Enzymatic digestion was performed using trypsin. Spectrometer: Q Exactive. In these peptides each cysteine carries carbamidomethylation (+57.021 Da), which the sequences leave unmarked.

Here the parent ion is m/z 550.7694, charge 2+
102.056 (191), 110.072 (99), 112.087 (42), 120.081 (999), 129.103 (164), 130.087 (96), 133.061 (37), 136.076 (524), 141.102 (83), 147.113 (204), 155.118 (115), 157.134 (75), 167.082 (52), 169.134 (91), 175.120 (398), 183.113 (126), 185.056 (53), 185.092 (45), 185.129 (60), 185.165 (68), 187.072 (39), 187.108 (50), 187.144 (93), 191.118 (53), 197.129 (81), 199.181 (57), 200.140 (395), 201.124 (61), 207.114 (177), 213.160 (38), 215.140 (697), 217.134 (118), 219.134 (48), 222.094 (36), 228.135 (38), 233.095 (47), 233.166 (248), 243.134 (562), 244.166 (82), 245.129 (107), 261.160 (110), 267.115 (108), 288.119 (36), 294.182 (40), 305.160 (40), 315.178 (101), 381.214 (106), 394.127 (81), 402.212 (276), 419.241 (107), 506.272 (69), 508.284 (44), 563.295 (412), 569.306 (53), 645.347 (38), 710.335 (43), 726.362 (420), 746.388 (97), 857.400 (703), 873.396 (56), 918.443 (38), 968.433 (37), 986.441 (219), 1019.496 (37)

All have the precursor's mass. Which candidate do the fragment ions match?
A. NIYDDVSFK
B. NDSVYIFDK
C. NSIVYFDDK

A - NIYDDVSFK. Matched b and y ion counts: 6 for A, 1 for B and 1 for C.

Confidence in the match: 98%
Annotated peaks: y1+ +K 147.113 | y2+ +F 294.182 | y3+ +S 381.214 | y6+ +DDV 710.335 | y7+ +Y 873.396 | b2+ +NI 228.135 | y1-H2O+ 129.103 | y1-NH3+ 130.087 | a2+ 200.140 | int(YDD) 394.127 | immonium F 120.081 | immonium Y 136.076